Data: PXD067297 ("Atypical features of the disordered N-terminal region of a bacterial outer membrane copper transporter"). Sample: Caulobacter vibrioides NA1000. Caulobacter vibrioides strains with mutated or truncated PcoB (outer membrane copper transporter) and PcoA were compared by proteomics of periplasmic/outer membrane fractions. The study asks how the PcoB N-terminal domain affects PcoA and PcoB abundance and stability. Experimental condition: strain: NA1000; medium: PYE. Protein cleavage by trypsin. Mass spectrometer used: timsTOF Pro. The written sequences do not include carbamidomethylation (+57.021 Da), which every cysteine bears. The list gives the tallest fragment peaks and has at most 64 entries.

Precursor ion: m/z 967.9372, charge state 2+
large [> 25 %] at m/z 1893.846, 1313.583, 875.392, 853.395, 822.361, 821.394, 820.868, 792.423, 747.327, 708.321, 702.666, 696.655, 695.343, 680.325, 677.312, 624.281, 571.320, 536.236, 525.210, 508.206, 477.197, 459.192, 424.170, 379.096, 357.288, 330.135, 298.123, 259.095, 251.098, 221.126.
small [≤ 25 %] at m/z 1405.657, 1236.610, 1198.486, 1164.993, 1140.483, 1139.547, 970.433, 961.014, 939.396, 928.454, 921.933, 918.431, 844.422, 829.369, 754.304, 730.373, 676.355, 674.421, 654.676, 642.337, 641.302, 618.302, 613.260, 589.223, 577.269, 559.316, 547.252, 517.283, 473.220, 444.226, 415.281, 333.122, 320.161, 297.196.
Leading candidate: ESPYSLYDQDLVTFEE - fairly high
Precursor error: +6.7 ppm | Intensity explained: 16% | Cleavages seen: 5 of 15 | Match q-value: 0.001 | Species: Caulobacter vibrioides | Order taken from the database: E1-Y4, S5-L6, Y7-D10, V12-T13, F14-E16
Peak annotations: 424.170 = y3; 624.281 = y5; 477.197 = b4; 677.312 = b6; 1198.486 = b10; 259.095 = y2-H2O; 822.361 = b7-H2O